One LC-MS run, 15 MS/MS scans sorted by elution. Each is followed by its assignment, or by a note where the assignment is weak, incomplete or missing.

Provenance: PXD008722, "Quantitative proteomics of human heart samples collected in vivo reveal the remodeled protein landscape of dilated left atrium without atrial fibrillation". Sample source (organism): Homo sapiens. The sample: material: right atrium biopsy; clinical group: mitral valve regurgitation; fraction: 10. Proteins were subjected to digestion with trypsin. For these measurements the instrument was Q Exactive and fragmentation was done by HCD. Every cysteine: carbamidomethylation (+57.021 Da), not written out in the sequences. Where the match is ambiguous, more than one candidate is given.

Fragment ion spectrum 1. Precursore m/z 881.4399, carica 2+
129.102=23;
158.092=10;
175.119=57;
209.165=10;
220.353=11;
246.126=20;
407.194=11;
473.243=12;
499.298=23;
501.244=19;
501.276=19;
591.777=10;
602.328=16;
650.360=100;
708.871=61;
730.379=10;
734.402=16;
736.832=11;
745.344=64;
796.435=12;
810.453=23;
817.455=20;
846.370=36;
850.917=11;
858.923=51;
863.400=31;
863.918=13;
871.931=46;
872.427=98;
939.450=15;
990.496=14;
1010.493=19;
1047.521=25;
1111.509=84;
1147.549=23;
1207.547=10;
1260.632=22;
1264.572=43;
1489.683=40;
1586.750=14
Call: TQDRLHASSDAFSGLR with an M+1 precursor
Assignment confidence: near certain, 99%
Bond coverage: 8 of 15 | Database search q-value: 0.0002 | Protein match: Coiled-coil domain-containing protein 141 (CCDC141, Q6ZP82)
Interpreted peaks:
* 158.09 = y1-17
* 175.12 = y1
* 473.24 = a4
* 501.24 = b4
* 591.78 = b11^2
* 650.36 = y6
* 708.87 = y13^2
* 871.93 = p-18^2
* 872.43 = p-17^2
* 939.45 = y9
* 1010.49 = y10
* 1111.51 = b10
* 1147.55 = y11
* 1260.63 = y12
* 1586.75 = b15

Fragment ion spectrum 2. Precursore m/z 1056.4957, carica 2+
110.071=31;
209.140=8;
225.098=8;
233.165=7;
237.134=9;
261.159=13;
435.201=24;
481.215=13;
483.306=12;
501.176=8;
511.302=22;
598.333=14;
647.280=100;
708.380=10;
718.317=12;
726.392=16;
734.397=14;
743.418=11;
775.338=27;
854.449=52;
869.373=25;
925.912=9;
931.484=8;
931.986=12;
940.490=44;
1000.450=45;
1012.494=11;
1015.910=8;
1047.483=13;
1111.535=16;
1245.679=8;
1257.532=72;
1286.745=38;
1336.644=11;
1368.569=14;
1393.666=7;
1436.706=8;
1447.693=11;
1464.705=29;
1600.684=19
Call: FLIHSQQPCPQGAPDCQK with an M+1 precursor
Assignment confidence: near certain, 99%
Bond coverage: 11 of 17 | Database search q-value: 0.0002 | Protein match: Multimerin-2 (MMRN2, Q9H8L6)
Interpreted peaks:
* 110.07 = H immonium
* 225.10 = internal HS
* 233.17 = a2
* 261.16 = b2
* 435.20 = y3
* 481.22 = internal HSQQ
* 483.31 = a4
* 501.18 = internal PDCQ
* 511.30 = b4
* 598.33 = b5
* 647.28 = y5
* 708.38 = b6-18
* 718.32 = y6
* 726.39 = b6
* 775.34 = y7
* 854.45 = b7
* 869.37 = y15^2
* 925.91 = y16^2
* 1000.45 = y9
* 1047.48 = p-17^2
* 1111.54 = b9
* 1257.53 = y11
* 1336.64 = b11
* 1368.57 = y12-17
* 1393.67 = b12
* 1436.71 = a13
* 1464.71 = b13
* 1600.68 = y14

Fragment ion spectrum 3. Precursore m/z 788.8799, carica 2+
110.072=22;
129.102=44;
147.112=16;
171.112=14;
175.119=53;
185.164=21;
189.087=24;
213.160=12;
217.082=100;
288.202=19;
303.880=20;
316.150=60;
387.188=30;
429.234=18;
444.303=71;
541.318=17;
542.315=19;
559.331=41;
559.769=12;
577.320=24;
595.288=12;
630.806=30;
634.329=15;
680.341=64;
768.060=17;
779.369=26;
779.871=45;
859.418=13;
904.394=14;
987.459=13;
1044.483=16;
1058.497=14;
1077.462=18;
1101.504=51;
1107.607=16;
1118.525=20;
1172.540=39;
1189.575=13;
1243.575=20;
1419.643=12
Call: SEVAAGGGSWDDRLR with an M+1 precursor
Assignment confidence: near certain, 99%
Bond coverage: 8 of 14 | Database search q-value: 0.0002 | Protein match: Microtubule-associated protein 1S (MAP1S, Q66K74)
Interpreted peaks:
* 171.11 = internal VA
* 175.12 = y1
* 189.09 = a2
* 217.08 = b2
* 288.20 = y2
* 316.15 = b3
* 387.19 = b4
* 444.30 = y3
* 541.32 = y4-18
* 559.33 = y4
* 559.77 = y10^2
* 595.29 = y11^2
* 630.81 = y12^2
* 680.34 = y13^2
* 779.37 = p-18^2
* 779.87 = p-17^2
* 987.46 = y8-17
* 1044.48 = y9-17
* 1101.50 = y10-17
* 1118.53 = y10
* 1172.54 = y11-17
* 1189.58 = y11
* 1243.58 = y12-17

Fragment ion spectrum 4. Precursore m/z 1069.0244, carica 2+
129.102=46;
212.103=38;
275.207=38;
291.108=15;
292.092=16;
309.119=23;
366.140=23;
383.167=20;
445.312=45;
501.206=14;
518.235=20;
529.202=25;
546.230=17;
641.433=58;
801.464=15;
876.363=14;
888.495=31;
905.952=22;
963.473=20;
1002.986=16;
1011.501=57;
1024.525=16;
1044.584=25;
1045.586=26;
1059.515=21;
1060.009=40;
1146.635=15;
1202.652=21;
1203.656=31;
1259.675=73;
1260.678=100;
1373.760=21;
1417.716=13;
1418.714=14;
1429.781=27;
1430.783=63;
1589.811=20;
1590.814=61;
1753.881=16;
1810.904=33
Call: NPNGYCGLGGTGVSCPVGIKK with an M+2 precursor
Assignment confidence: near certain, 99%
Bond coverage: 12 of 20 | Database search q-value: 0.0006 | Protein match: Mitochondrial peptide methionine sulfoxide reductase (MSRA, Q9UJ68)
Interpreted peaks:
* 129.10 = y1-18
* 212.10 = b2
* 275.21 = y2
* 309.12 = b3-17
* 366.14 = b4-17
* 383.17 = b4
* 445.31 = y4
* 518.24 = a5
* 529.20 = b5-17
* 546.23 = b5
* 641.43 = y6
* 801.46 = y7
* 876.36 = b8
* 888.50 = y8
* 1044.58 = y10
* 1045.59 = y10 isotope
* 1059.52 = p-17^2
* 1060.01 = p-17^2 isotope
* 1202.65 = y12
* 1203.66 = y12 isotope
* 1259.68 = y13
* 1260.68 = y13 isotope
* 1429.78 = y15
* 1430.78 = y15 isotope
* 1589.81 = y16
* 1590.81 = y16 isotope

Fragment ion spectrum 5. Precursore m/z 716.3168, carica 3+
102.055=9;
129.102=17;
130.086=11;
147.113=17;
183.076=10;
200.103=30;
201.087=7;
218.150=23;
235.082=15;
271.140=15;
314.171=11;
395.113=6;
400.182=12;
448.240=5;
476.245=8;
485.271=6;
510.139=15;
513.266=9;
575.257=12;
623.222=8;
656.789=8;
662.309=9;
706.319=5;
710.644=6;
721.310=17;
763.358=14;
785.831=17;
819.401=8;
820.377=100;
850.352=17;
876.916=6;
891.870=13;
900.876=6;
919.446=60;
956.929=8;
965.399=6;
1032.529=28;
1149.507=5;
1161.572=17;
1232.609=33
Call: HD[-18.0106]CDLLREQYEEETEAK
Assignment confidence: very likely, 90%
Bond coverage: 12 of 16 | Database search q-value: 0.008
Interpreted peaks:
* 102.06 = E immonium
* 129.10 = y1-18
* 130.09 = y1-17
* 147.11 = y1
* 218.15 = y2
* 235.08 = b2
* 395.11 = b3
* 448.24 = y4
* 510.14 = b4
* 575.26 = b9^2
* 623.22 = b5
* 656.79 = b10^2
* 706.32 = y6
* 710.64 = p-17^3
* 721.31 = b11^2
* 785.83 = b12^2
* 819.40 = y13^2
* 850.35 = b13^2
* 876.92 = y14^2
* 891.87 = b14-18^2
* 900.88 = b14^2
* 956.93 = y15^2
* 965.40 = b15^2
* 1149.51 = b9

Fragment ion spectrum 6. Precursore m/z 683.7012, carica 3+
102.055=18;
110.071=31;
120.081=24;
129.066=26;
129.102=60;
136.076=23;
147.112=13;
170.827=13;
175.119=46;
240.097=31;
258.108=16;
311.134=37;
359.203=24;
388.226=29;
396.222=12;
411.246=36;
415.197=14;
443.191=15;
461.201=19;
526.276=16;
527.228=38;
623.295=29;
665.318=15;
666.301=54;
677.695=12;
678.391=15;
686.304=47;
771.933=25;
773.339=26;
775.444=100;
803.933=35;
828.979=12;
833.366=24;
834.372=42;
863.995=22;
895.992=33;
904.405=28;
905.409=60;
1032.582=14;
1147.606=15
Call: EQAIAM[+15.9949]LKDKEPGSFIVR with an M+1 precursor
Assignment confidence: very likely, 90%
Bond coverage: 7 of 17 | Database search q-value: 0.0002 | Protein match: Tensin-3 (TNS3, Q68CZ2)
Interpreted peaks:
* 102.06 = a1
* 120.08 = F immonium
* 175.12 = y1
* 240.10 = b2-18
* 258.11 = b2
* 311.13 = b3-18
* 388.23 = y7^2
* 677.70 = p-17^3
* 678.39 = y6
* 771.93 = y14-64^2
* 775.44 = y7
* 803.93 = y14^2
* 864.00 = y16-64^2
* 895.99 = y16^2
* 1032.58 = y9
* 1147.61 = y10

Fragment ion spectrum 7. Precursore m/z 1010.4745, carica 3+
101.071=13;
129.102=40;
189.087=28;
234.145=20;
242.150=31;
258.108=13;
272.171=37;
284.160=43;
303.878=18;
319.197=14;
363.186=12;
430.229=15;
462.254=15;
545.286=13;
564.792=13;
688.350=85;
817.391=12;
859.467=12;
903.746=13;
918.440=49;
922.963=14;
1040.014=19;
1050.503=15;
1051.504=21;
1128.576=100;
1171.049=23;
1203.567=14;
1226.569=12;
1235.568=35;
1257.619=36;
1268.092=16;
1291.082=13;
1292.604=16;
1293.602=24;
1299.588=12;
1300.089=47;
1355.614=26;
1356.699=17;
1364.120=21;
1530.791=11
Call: TSLQEEM[+15.9949]DSFSGSQ[+0.9840]KVEPITEPEVESK with an M+1 precursor
Assignment confidence: likely, 65%
Alternatives: TSLQEEM[+15.9949]DSFSGSQKVEPITEPEVESK with an M+2 precursor [long shot, 25%]
Protein match: Titin (TTN, Q8WZ42)
Interpreted peaks (top candidate):
* 101.07 = Q immonium
* 129.10 = y1-18
* 189.09 = b2
* 234.15 = y2
* 242.15 = internal LQ
* 258.11 = internal QE
* 284.16 = b3-18
* 363.19 = y3
* 430.23 = b4
* 462.25 = y4
* 564.79 = y10^2
* 688.35 = y6
* 817.39 = y7
* 918.44 = y8
* 922.96 = y17^2
* 1040.01 = y19^2
* 1128.58 = y10
* 1171.05 = y21^2
* 1203.57 = y22-64^2
* 1226.57 = y22-18^2
* 1235.57 = y22^2
* 1257.62 = y11
* 1291.08 = y23-18^2
* 1300.09 = y23^2
* 1355.61 = y24-17^2
* 1356.70 = y12
* 1364.12 = y24^2

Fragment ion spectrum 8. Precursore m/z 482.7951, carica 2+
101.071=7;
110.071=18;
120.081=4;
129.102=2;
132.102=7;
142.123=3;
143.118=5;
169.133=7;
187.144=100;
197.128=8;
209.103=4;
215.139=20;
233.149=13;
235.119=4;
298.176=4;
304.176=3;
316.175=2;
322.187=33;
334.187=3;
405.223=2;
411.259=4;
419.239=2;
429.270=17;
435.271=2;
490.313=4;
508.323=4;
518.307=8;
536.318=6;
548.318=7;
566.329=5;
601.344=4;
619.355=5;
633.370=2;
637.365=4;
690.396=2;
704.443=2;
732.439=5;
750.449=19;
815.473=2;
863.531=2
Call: TLLAHPVTL
Assignment confidence: near certain, 99%
Bond coverage: 8 of 8 | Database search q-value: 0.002 | Protein match: Ankyrin repeat domain-containing protein 1 (ANKRD1, Q15327)
Interpreted peaks:
* 110.07 = H immonium
* 132.10 = y1
* 187.14 = a2
* 197.13 = b2-18
* 209.10 = internal AH
* 215.14 = b2
* 233.15 = y2
* 235.12 = internal HP
* 298.18 = internal PVT
* 322.19 = internal LAH
* 334.19 = internal HPV
* 405.22 = internal AHPV
* 411.26 = y4-18
* 419.24 = internal LAHP
* 429.27 = y4
* 435.27 = internal LLAH
* 508.32 = a5
* 518.31 = b5-18
* 536.32 = b5
* 548.32 = y5-18
* 566.33 = y5
* 619.36 = y6-18
* 633.37 = b6
* 637.37 = y6
* 704.44 = a7
* 732.44 = b7
* 750.45 = y7
* 815.47 = b8-18
* 863.53 = y8

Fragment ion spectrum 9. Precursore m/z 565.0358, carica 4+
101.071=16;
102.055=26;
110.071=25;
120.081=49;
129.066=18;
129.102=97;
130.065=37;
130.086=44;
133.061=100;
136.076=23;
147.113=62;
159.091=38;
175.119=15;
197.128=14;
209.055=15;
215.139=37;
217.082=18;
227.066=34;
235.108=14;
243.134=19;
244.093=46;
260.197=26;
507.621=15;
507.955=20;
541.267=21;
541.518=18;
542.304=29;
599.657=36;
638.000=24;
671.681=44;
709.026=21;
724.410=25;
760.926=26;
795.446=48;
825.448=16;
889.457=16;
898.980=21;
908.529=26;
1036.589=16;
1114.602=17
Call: DQTDFEHRIPKEQWWLK with an M+1 precursor
Assignment confidence: near certain, 99%
Bond coverage: 9 of 16 | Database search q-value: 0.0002 | Protein match: ATP-dependent 6-phosphofructokinase, muscle type (PFKM, P08237)
Interpreted peaks:
* 101.07 = Q immonium
* 102.06 = E immonium
* 110.07 = H immonium
* 120.08 = F immonium
* 129.10 = y1-18
* 130.09 = y1-17
* 147.11 = y1
* 159.09 = W immonium
* 217.08 = internal TD
* 227.07 = b2-17
* 244.09 = b2
* 260.20 = y2
* 507.62 = y11^3
* 507.96 = y11^3 isotope
* 599.66 = y13^3
* 638.00 = y14^3
* 671.68 = y15^3
* 760.93 = y11^2
* 825.45 = y12^2
* 889.46 = y6
* 898.98 = y13^2
* 1114.60 = y8

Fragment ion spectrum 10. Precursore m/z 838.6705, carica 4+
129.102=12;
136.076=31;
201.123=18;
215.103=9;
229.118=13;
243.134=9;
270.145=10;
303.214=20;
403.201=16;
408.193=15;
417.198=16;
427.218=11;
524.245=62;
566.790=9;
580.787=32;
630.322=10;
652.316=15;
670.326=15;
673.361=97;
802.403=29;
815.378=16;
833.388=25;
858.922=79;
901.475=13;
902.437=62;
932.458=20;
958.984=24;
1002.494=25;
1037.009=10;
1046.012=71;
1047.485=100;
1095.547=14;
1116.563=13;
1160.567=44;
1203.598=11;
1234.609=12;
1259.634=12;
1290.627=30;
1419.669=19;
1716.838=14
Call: EAARQNYVDLVSSLSPSLESSSQVEPGTDRK with an M+2 precursor
Assignment confidence: near certain, 99%
Bond coverage: 18 of 30 | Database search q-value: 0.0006 | Protein match: Enoyl-CoA delta isomerase 2 (ECI2, O75521)
Interpreted peaks:
* 129.10 = y1-18
* 136.08 = Y immonium
* 201.12 = internal SL
* 215.10 = internal VD
* 229.12 = internal DL
* 243.13 = internal LE
* 303.21 = y2
* 408.19 = b7-18^2
* 417.20 = b7^2
* 427.22 = internal PSLE
* 524.25 = b9^2
* 580.79 = b10^2
* 630.32 = b11^2
* 652.32 = b6-18
* 670.33 = b6
* 673.36 = y6
* 802.40 = y7
* 815.38 = b7-18
* 833.39 = b7
* 858.92 = y16^2
* 901.48 = y8
* 902.44 = y17^2
* 932.46 = b8
* 958.98 = y18^2
* 1002.49 = y19^2
* 1037.01 = y20-18^2
* 1046.01 = y20^2
* 1047.49 = b9
* 1095.55 = y21^2
* 1116.56 = y10
* 1160.57 = b10
* 1203.60 = y11
* 1259.63 = b11
* 1290.63 = y12
* 1419.67 = y13
* 1716.84 = y16

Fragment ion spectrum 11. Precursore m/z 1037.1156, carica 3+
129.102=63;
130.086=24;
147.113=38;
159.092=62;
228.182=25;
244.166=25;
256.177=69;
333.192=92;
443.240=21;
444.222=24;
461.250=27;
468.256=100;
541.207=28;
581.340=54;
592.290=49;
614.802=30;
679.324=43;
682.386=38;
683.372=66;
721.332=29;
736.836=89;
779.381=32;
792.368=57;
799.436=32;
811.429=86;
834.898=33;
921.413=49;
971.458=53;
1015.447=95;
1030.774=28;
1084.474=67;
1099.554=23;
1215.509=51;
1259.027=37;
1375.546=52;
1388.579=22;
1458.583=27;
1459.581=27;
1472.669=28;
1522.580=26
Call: RVPDITECKEEDIM[+15.9949]CMYEAEMQWK with an M+2 precursor
Assignment confidence: near certain, 98%
Bond coverage: 21 of 23 | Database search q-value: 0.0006 | Protein match: NADH dehydrogenase [ubiquinone] 1 beta subcomplex subunit 10 (NDUFB10, O96000)
Interpreted peaks:
* 129.10 = y1-18
* 130.09 = y1-17
* 147.11 = y1
* 159.09 = W immonium
* 228.18 = a2
* 256.18 = b2
* 333.19 = y2
* 443.24 = y3-18
* 444.22 = y3-17
* 461.25 = y3
* 468.26 = b4
* 581.34 = b5
* 592.29 = y4
* 614.80 = b10^2
* 679.32 = b11^2
* 682.39 = b6
* 721.33 = y5
* 736.84 = b12^2
* 792.37 = y6
* 811.43 = b7
* 921.41 = y7
* 971.46 = b8
* 1030.77 = p-17^3
* 1084.47 = y8
* 1099.55 = b9
* 1215.51 = y9
* 1375.55 = y10
* 1458.58 = y11-64
* 1459.58 = y11-64 isotope
* 1472.67 = b12
* 1522.58 = y11

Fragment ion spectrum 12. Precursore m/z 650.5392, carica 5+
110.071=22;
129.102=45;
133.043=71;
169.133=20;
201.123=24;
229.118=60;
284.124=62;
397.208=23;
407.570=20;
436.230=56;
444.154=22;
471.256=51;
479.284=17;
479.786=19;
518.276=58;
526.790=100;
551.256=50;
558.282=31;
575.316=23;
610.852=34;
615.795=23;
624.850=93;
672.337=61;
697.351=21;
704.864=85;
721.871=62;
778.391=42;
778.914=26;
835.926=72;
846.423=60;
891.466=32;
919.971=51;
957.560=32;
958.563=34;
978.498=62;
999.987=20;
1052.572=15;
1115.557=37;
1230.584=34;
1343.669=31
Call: KLGGDPEKINPVCPADLVIDHSIQVDFNR with an M+2 precursor
Assignment confidence: near certain, 99%
Bond coverage: 16 of 28 | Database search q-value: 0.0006 | Protein match: Cytoplasmic aconitate hydratase (ACO1, P21399)
Interpreted peaks:
* 110.07 = H immonium
* 133.04 = C(cam) immonium
* 201.12 = internal SI
* 229.12 = internal DL
* 284.12 = internal PAD
* 397.21 = internal PADL
* 436.23 = y3
* 444.15 = internal CPAD
* 471.26 = b5
* 518.28 = b10-17^2
* 526.79 = b10^2
* 551.26 = y4
* 558.28 = y9^2
* 575.32 = b11^2
* 615.80 = y10^2
* 624.85 = b12^2
* 672.34 = y11^2
* 697.35 = b7
* 704.86 = b13^2
* 721.87 = y12^2
* 835.93 = y14^2
* 846.42 = b16^2
* 891.47 = y7
* 919.97 = y16^2
* 978.50 = y8
* 999.99 = y17^2
* 1052.57 = b10
* 1115.56 = y9
* 1230.58 = y10
* 1343.67 = y11

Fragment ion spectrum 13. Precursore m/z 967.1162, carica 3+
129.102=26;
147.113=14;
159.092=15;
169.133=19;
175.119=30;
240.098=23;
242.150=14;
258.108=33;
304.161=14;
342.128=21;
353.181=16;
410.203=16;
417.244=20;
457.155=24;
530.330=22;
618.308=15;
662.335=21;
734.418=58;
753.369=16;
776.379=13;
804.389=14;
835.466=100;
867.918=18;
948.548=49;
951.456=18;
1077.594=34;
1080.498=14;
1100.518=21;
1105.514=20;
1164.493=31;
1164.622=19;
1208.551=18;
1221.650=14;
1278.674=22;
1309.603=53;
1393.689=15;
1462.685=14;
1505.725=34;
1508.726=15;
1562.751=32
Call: KM[+15.9949]CLLNWSDPEDDGGSEITGFIIER with an M+1 precursor
Assignment confidence: near certain, 99%
Bond coverage: 16 of 24 | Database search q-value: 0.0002 | Protein match: Titin (TTN, Q8WZ42)
Interpreted peaks:
* 159.09 = W immonium
* 175.12 = y1
* 304.16 = y2
* 342.13 = internal DPE
* 417.24 = y3
* 457.16 = internal DPED
* 530.33 = y4
* 662.34 = b5
* 734.42 = y6
* 776.38 = b6
* 835.47 = y7
* 867.92 = y16^2
* 948.55 = y8
* 1077.59 = y9
* 1100.52 = b9-64
* 1164.62 = y10
* 1221.65 = y11
* 1278.67 = y12
* 1393.69 = y13
* 1508.73 = y14

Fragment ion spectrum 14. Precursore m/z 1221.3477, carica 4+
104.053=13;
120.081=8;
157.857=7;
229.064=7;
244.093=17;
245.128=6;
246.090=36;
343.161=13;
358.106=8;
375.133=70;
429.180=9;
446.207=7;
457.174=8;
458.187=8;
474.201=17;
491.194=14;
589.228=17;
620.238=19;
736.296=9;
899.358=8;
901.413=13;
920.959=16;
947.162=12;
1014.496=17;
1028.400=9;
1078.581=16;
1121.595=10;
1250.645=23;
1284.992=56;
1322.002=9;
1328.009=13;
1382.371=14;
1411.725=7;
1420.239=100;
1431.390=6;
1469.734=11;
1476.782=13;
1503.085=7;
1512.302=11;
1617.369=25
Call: MNEVDFYEPFMDEPIAIPNKPYTEEELVEFVKEHQRPTLR with an M+2 precursor
Assignment confidence: very likely, 90%
Bond coverage: 13 of 39 | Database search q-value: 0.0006 | Protein match: Calsequestrin-2 (CASQ2, O14958)
Interpreted peaks:
* 104.05 = M immonium
* 120.08 = F immonium
* 229.06 = b2-17
* 244.09 = internal NE
* 245.13 = internal PF
* 246.09 = b2
* 343.16 = internal NEV
* 358.11 = b3-17
* 375.13 = b3
* 446.21 = a4
* 457.17 = b4-17
* 458.19 = internal NEVD
* 474.20 = b4
* 491.19 = internal PFMD
* 589.23 = b5
* 620.24 = internal PFMDE
* 736.30 = b6
* 899.36 = b7
* 947.16 = y23^3
* 1028.40 = b8
* 1078.58 = y27^3
* 1121.60 = y28^3
* 1250.65 = y20^2
* 1284.99 = y32^3
* 1328.01 = y33^3
* 1382.37 = y34^3
* 1411.73 = y23-17^2
* 1420.24 = y23^2
* 1431.39 = y35^3
* 1469.73 = y36^3
* 1476.78 = y24^2
* 1512.30 = y25^2
* 1617.37 = y27^2

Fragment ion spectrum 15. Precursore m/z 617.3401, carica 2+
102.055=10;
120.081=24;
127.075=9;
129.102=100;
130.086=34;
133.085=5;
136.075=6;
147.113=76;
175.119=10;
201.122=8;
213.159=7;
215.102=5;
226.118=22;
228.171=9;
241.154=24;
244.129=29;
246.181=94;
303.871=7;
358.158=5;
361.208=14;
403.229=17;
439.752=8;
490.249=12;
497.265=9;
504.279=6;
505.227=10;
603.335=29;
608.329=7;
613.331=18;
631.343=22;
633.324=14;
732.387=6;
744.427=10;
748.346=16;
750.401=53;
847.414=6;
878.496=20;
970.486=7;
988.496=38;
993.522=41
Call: [+27.9949]-LVDKFLEDVK
Assignment confidence: very likely, 90%
Bond coverage: 8 of 9 | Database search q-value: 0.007 | Protein match: Alpha-1-antitrypsin (SERPINA1, P01009)
Interpreted peaks:
* 102.06 = E immonium
* 120.08 = F immonium
* 129.10 = y1-18
* 130.09 = y1-17
* 147.11 = y1
* 213.16 = a2
* 215.10 = internal VD
* 228.17 = y2-18
* 241.15 = b2
* 244.13 = internal DK
* 246.18 = y2
* 358.16 = internal LED
* 361.21 = y3
* 439.75 = y7^2
* 490.25 = y4
* 497.27 = y8^2
* 504.28 = internal DKFL
* 505.23 = internal FLED
* 603.34 = y5
* 608.33 = p-18^2
* 613.33 = b5-18
* 631.34 = b5
* 732.39 = y6-18
* 744.43 = b6
* 750.40 = y6
* 878.50 = y7
* 970.49 = b8-18
* 988.50 = b8
* 993.52 = y8